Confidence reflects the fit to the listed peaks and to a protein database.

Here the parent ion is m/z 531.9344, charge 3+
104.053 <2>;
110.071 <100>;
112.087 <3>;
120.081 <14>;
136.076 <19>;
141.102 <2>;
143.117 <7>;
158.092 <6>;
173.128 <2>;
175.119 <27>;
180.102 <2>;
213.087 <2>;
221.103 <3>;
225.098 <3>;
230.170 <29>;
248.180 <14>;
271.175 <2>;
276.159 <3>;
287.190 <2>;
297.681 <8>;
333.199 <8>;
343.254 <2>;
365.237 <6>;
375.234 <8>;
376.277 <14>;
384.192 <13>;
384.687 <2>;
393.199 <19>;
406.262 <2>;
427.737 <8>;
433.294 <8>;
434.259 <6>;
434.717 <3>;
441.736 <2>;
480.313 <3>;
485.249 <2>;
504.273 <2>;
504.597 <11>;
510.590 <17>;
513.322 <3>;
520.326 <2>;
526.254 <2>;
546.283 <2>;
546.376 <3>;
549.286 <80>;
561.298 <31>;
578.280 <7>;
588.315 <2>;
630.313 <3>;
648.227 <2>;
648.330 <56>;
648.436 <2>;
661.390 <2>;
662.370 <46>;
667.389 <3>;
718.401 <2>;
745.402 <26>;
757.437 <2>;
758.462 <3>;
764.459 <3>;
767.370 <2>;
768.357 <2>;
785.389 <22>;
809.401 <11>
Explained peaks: 175.12 is y1 | 375.23 is y3 | 504.27 is y4 | 561.30 is y5 | 648.33 is y6 | 785.39 is y7 | 393.20 is y7^2 | 287.19 is b1 | 434.26 is b2 | 549.29 is b3 | 662.37 is b4 | 809.40 is b5 | 158.09 is y1-NH3 | 271.18 is y2-NH3 | 630.31 is y6-H2O | 767.37 is y7-H2O | 768.36 is y7-NH3 | 384.19 is y7-H2O^2 | 384.69 is y7-NH3^2 | 745.40 is b5-CH4SO | 406.26 is a2 | 526.25 is precursor-NH3^3 | 225.10 is internal-HS | 104.05 is imm. M | 110.07 is imm. H | 112.09 is imm. R-NH3 | 120.08 is imm. F | 230.17 is intact tag
Possible sequences: {"[+229.1629]-GFDLM[+15.9949]HSGESIR": "secure"}
Mods: a TMT 6/10/11-plex tag on the N-terminus and oxidation on M5 | Formula: C65[13C]4H109N18[15N]O22S | Theoretical neutral mass: 1592.7820 Da | Error: -0.4 ppm | Matched intensity: 74% | Backbone bonds with an ion: 10 of 11 | Protein: S-(hydroxymethyl)glutathione dehydrogenase (adhC, A0A222ESM3) | Protein's organism: Qipengyuania flava

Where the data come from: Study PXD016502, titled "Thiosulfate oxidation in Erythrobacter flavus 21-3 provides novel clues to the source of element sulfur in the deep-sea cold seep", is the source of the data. organism=Qipengyuania flava. The protein sample was treated with trypsin for digestion. Spectra were recorded on Q Exactive Plus using HCD fragmentation.